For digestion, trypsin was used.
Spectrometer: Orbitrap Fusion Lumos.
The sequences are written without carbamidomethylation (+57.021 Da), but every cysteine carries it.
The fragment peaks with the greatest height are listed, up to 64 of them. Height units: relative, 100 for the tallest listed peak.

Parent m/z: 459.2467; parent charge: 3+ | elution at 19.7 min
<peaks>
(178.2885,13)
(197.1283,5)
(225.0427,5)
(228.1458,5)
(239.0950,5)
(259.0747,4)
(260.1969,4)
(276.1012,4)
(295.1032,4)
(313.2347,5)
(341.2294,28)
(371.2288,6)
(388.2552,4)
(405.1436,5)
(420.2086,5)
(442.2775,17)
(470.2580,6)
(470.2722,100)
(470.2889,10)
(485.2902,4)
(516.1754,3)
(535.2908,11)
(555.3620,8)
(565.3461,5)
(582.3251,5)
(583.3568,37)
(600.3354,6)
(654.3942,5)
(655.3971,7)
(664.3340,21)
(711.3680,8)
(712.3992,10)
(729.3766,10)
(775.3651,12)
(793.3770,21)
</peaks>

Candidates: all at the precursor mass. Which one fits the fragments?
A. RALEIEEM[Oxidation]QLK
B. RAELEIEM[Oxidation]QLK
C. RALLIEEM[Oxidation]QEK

Candidate A. Count of matched b and y ions: 10 for A, 7 for B and 2 for C.

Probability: 99%
Assigned peaks: b4+ = 470.2722, b5+ = 583.3568, b3+ = 341.2294, y5+ = 664.3340, y6+ = 793.3770, a4+ = 442.2775, y6-H2O+ = 775.3651, y4+ = 535.2908, b6+ = 712.3992, y6-CH4SO+ = 729.3766, a5+ = 555.3620, y3-NH3+ = 371.2288, y5-CH4SO+ = 600.3354, a3+ = 313.2347, internal EM[Oxidation]Q = 405.1436, b2+ = 228.1458, b5-H2O+ = 565.3461, internal M[Oxidation]Q = 276.1012, y2+ = 260.1969, y3+ = 388.2552